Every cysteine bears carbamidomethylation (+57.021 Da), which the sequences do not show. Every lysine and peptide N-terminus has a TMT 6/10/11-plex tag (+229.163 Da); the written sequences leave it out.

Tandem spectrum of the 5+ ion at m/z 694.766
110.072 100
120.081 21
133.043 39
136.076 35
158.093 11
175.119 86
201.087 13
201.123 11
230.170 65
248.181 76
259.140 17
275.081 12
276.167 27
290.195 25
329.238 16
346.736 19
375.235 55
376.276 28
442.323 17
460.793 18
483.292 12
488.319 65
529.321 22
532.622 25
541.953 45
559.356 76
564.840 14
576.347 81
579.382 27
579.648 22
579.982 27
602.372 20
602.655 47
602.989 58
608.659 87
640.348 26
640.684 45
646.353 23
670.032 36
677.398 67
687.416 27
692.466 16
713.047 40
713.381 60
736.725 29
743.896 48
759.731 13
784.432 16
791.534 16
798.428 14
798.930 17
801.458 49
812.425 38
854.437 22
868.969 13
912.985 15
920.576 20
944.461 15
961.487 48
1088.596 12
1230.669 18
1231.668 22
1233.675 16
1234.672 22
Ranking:
- VIHLVEHAENDHLSLAEASTLCNQAIVTR [99%]
Modified residues: only the fixed ones
Chemical formula: C146[13C]4H246N43[15N]O48S
Bonds covered: 24 of 28
Protein match: DNA recombination-mediator protein A (Synpcc7942_0864, Q31PX5)
Location: 109-137
Species: Synechococcus elongatus
Peak annotations:
imm(H) 110.07
imm(C(cam)) 133.04
y_1-NH3 158.09
y_1 175.12
internal AE 201.09
internal LS 201.12
cleaved tag 230.17
y_2-NH3 259.14
internal CN 275.08
y_2 276.17
b_3++ 290.20
b_1 329.24
b_4++ 346.74
y_3 375.24
b_2 442.32
b_6++ 460.79
y_4 488.32
b_7++ 529.32
b_12+++ 541.95
y_5 559.36
b_8++ 564.84
b_3 579.38
b_13+++ 579.65
b_13+++ 13C 579.98
b_14+++ 608.66
b_15+++ 646.35
b_16+++ 670.03
y_6 687.42
b_4 692.47
b_17+++ 713.05
b_17+++ 13C 713.38
b_18+++ 736.73
b_11++ 743.90
y_7-NH3 784.43
b_5 791.53
y_7 801.46
b_12++ 812.43
b_13++ 868.97
b_6 920.58
y_8-NH3 944.46
y_8 961.49

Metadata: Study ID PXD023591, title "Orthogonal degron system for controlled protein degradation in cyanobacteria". The sample was obtained from Synechococcus elongatus PCC 7942 = FACHB-805. The study installs and optimizes an orthogonal degron system for inducible, controlled protein degradation in the cyanobacterium Synechococcus elongatus PCC 7942. Proteome-wide effects were assessed by TMT-labelled quantitative proteomics comparing uninduced cultures with cultures induced for 2 h and 4 h, three replicates each, all multiplexed in one run. Sample conditions: strain: PCC 7942; method: TMT labelling, nanoLC-MS/MS Q Exactive HF-X, HCD DDA; mixed conditions: uninduced, 2 h induced, 4 h induced degron system (3 replicates each). The sample was digested using trypsin.